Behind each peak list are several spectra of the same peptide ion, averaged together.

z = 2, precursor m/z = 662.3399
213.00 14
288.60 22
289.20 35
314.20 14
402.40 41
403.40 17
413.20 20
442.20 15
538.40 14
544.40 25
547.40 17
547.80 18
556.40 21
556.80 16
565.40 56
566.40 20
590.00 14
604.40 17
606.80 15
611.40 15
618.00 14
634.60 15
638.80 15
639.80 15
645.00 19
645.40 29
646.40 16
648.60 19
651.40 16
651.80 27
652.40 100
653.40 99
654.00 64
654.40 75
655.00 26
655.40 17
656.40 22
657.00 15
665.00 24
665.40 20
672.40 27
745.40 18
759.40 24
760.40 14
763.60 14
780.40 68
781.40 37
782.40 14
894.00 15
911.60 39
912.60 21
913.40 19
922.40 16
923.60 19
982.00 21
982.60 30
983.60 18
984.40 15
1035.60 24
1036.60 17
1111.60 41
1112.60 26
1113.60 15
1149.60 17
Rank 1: IVEAMQSYINR (near certain)
Formula: C57H94N16O18S
Explained intensity: 47%
Order taken from the database: I1-V2
Explained peaks: {"289.20": "y2", "402.40": "y3", "565.40": "y4", "652.40": "y5", "780.40": "y6", "911.60": "y7", "982.60": "y8", "1111.60": "y9", "556.40": "y9^2+", "413.20": "b4", "544.40": "b5", "672.40": "b6", "759.40": "b7", "922.40": "b8", "1035.60": "b9", "1149.60": "b10", "547.40": "y4-H2O", "314.20": "a3", "566.40": "y4 isotope", "760.40": "b7 isotope", "781.40": "y6 isotope", "912.60": "y7 isotope", "983.60": "y8 isotope", "1036.60": "b9 isotope", "1112.60": "y9 isotope"}

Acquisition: Organism(s): Danio rerio. How were the ions fragmented? By CID. MS2 resolution: low (0.5 m/z tolerance).